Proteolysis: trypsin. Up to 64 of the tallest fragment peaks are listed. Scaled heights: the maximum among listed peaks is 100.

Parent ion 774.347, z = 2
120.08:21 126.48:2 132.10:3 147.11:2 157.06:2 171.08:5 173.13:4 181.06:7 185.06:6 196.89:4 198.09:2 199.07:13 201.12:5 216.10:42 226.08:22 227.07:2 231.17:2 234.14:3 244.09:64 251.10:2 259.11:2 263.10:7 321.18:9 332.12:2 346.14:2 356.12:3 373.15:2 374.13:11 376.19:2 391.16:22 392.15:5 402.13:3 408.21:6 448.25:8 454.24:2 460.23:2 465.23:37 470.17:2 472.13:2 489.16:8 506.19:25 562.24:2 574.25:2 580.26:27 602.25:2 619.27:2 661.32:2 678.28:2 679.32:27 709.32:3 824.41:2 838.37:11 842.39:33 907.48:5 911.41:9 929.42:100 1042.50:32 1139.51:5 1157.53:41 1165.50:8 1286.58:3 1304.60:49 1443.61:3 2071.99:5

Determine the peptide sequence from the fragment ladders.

Precursor: m/z 774.347; charge: 2+; neutral mass: 1546.679 Da.

y series, C-terminal end first, starting from the mass of water plus a proton (19.018):
y1 147.11: +128.09 = K
y2 234.14: +87.03 = S
y3 321.18: +87.04 = S
y4 408.21: +87.03 = S
y5 465.23: +57.02 = G
y6 580.26: +115.03 = D
y7 679.32: +99.06 = V
y8 842.39: +163.07 = Y
y9 929.42: +87.03 = S
y10 1042.50: +113.08 = L/I
y11 1157.53: +115.03 = D
y12 1304.60: +147.07 = F
What is left from the last y ion to MH+: 243.09 = perhaps D + Q, or E + N, or G + W (order unknown)

From a start of one proton (1.007), the b ions read from the N-terminal end:
b2 244.09: +243.08 = perhaps D + Q, or E + N, or G + W (order unknown)
b3 391.16: +147.07 = F
b4 506.19: +115.03 = D
b5 619.27: +113.08 = L/I

That gives (243.08 Da)FDLSYVDGSSSK; these steps do not settle the rest. Mass does not tell L from I, so L stands for either.

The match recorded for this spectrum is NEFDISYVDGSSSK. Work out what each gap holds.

NE weighs 243.086, for the gap of 243.08.
Its calculated mass is 1546.679 Da, and the precursor gives 1546.679.

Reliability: near certain, 99%
Annotated peaks:
- 929.42: y9
- 244.09: b2
- 1304.60: y12
- 216.10: a2
- 1157.53: y11
- 465.23: y5
- 842.39: y8
- 1042.50: y10
- 580.26: y6
- 679.32: y7
- 506.19: b4
- 226.08: b2-H2O
- 391.16: b3
- 120.08: Imm-F
- 374.13: b3-NH3
- 321.18: y3
- 911.41: y9-H2O
- 489.16: b4-NH3
- 263.10: int FD
- 408.21: y4
- 201.12: int IS
- 392.15: int EFD
- 173.13: int IS-CO
- 234.14: y2
- 1286.58: y12-H2O
- 619.27: b5
- 227.07: b2-NH3
- 661.32: y7-H2O
- 562.24: y6-H2O
- 373.15: b3-H2O
- 147.11: y1
- 602.25: b5-NH3
- 251.10: int SY